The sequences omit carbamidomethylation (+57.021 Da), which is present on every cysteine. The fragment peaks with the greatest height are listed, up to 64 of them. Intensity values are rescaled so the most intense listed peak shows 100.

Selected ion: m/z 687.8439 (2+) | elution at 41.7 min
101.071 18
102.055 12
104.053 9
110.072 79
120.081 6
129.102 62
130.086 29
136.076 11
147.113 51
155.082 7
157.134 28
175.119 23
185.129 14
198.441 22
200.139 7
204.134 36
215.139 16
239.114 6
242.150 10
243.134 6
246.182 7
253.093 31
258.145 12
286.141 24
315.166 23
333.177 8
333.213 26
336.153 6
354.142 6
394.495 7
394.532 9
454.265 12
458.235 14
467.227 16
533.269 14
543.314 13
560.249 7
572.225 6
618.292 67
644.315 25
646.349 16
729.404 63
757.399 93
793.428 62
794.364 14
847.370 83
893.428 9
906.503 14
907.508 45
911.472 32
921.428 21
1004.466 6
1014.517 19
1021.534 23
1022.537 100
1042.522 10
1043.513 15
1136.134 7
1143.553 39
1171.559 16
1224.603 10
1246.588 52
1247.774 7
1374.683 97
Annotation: 147.11 y1 +K, 204.13 y2 +G, 333.18 y3 +E, 618.29 y6 +PGM, 458.24 b4, 644.32 b5 +W, 757.40 b6 +L, 911.47 b8 +PG, 1042.52 b9 +M, 1171.56 b10 +E, 129.10 y1-H2O, 130.09 y1-NH3, 315.17 y3-H2O, 729.40 a6, 1014.52 a9, 1374.68 precursor, 102.06 imm E, 104.05 imm M
Best hit: RATEWLPGMEGK - secure, 99%
Elemental formula: C60H95N17O18S
Calculated monoisotopic mass: 1373.6762 Da
Error: -2.1 ppm
Neutral mass: 1373.673 Da

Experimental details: Taxon: Schistosoma mansoni. The sample: material: esophageal fragment; time: adult, 45 days after mouse infection. Digestion protease: trypsin.